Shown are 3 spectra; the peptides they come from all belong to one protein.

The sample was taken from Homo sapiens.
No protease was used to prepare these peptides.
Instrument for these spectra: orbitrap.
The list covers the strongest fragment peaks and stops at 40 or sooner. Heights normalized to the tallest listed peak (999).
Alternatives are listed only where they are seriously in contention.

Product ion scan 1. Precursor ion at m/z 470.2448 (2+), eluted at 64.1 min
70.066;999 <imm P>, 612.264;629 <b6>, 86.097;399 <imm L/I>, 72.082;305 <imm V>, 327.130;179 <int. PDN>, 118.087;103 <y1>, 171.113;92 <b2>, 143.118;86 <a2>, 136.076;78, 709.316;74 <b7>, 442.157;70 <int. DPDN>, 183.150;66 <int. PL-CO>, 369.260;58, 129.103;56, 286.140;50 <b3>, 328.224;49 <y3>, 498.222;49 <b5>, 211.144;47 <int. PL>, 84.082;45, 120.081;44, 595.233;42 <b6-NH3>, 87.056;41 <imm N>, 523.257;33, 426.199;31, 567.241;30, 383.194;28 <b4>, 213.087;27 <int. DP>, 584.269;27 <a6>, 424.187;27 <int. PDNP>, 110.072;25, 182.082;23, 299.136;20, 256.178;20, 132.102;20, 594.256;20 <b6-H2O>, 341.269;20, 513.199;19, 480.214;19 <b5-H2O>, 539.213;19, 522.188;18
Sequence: VADPDNPLV, probability 0.99

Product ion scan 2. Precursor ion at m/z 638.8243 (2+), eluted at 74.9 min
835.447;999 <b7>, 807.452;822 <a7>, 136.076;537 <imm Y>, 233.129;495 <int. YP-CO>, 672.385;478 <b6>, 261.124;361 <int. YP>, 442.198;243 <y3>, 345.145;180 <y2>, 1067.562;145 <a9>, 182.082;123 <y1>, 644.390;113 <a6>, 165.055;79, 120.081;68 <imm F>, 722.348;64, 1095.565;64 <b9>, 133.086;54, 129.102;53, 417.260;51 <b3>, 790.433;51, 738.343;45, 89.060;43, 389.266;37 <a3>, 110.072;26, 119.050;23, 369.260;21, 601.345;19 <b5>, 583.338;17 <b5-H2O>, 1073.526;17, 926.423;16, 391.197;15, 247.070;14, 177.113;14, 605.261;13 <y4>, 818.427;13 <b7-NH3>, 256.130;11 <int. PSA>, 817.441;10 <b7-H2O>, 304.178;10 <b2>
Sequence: RFIPSAYPYY, probability 0.99

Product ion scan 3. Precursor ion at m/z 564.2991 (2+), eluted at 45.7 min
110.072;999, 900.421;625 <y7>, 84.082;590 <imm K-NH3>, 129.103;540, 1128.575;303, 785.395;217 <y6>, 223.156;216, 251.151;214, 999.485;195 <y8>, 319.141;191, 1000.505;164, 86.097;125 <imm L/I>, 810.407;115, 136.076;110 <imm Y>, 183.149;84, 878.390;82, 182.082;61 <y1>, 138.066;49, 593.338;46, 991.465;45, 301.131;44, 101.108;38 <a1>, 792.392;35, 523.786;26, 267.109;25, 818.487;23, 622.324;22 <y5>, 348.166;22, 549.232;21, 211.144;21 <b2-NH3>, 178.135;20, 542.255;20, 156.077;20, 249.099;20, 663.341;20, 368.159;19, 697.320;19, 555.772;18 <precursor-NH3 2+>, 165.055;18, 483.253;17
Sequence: KVDYNRLGY, probability 0.99

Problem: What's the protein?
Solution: Dolichyl-diphosphooligosaccharide--protein glycosyltransferase 48 kDa subunit (DDOST, P39656).

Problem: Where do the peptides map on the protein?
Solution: VADPDNPLV (203-211), KVDYNRLGY (391-399), RFIPSAYPYY (420-429).

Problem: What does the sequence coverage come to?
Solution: 28 of the 456 residues, or 6%.